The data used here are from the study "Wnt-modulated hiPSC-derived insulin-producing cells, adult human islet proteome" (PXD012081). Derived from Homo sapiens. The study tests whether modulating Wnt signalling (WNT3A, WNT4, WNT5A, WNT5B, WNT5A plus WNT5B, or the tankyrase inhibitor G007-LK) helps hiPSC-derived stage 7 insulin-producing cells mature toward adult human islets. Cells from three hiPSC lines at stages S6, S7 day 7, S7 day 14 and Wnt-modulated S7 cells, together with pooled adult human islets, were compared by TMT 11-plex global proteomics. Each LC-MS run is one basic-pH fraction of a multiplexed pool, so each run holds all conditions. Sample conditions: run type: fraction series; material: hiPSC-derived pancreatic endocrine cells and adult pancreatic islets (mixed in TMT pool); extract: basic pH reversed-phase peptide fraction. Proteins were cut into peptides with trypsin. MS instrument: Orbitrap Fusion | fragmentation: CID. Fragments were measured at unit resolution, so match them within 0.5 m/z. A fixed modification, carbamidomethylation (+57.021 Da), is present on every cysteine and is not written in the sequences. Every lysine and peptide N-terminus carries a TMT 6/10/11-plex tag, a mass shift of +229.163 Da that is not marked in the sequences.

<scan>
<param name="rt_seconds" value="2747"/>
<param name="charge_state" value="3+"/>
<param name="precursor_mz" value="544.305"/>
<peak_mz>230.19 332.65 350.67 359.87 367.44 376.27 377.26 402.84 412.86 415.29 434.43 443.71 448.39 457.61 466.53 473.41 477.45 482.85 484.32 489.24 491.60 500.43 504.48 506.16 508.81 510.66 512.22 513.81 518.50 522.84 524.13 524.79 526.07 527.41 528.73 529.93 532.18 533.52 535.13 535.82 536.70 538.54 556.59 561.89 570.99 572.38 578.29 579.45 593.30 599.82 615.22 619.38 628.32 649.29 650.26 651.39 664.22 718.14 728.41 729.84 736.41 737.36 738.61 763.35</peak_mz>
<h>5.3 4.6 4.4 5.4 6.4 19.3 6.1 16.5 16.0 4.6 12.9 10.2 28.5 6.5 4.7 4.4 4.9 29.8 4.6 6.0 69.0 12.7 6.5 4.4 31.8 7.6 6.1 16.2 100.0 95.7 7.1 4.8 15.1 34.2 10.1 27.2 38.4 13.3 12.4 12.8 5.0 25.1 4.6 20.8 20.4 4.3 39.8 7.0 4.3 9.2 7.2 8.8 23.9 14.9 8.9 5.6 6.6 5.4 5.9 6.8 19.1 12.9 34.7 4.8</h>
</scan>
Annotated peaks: 376.27 is y1 +K; 578.29 is y3 +SD; 649.29 is y4 +A; 736.41 is y5 +S; 484.32 is y7 2+ +CA; 593.30 is b3 +HIL; 412.86 is b5 2+ +AC; 448.39 is b6 2+ +A; 491.60 is b7 2+ +S; 527.41 is b8 2+ +A; 570.99 is b9 2+ +S; 628.32 is b10 2+ +D; 482.85 is b7-H2O 2+; 518.50 is b8-H2O 2+; 561.89 is b9-H2O 2+; 619.38 is b10-H2O 2+; 538.54 is precursor-H2O 3+; 377.26 is y1 isotope; 579.45 is y3 isotope
Candidate peptides:
1. HILACASASDK (0.99)
Modifications: only the fixed ones
Theoretical neutral mass: 1629.8914 Da
Bonds covered: 8 of 10
From protein: PR domain zinc finger protein 2 (PRDM2, Q13029)
Taxon: Homo sapiens
Observed mass: 1629.893 Da
Order taken from the database: H1-L3